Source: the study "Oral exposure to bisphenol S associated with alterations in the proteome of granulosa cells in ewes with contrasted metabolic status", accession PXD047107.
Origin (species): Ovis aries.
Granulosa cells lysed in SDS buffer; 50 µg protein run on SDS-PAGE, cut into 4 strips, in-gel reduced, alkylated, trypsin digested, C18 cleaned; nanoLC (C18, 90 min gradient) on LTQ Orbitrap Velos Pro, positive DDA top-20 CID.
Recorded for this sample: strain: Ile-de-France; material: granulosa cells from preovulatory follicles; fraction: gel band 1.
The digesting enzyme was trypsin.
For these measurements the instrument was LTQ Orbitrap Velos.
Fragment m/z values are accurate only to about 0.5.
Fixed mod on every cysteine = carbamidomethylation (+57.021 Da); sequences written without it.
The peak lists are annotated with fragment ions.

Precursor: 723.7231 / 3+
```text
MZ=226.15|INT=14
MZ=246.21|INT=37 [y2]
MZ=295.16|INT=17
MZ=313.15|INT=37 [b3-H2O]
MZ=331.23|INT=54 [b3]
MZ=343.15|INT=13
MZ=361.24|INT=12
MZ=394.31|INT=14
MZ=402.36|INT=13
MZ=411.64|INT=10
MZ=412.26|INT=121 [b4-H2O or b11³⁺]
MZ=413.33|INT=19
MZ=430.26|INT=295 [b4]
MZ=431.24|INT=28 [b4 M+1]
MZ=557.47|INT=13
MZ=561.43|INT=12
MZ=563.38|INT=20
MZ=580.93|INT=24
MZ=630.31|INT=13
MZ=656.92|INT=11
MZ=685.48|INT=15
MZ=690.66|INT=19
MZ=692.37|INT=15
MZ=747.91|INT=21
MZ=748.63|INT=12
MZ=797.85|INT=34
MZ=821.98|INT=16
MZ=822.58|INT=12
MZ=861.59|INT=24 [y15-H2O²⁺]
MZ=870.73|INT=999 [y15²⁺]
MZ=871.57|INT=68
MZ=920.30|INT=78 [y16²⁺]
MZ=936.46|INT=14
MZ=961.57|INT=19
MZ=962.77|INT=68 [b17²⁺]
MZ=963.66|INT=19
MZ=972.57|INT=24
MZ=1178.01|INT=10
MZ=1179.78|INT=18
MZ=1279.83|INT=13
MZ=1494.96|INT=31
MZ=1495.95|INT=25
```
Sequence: SDKVPPPRDLQFVEVTDVK
Estimated confidence: very high
Monoisotopic mass: 2168.1477 Da; Share of listed intensity explained: 75%; Backbone bonds with an ion: 3 of 18; Order taken from the database: S1-K3, P5-D17, V18-K19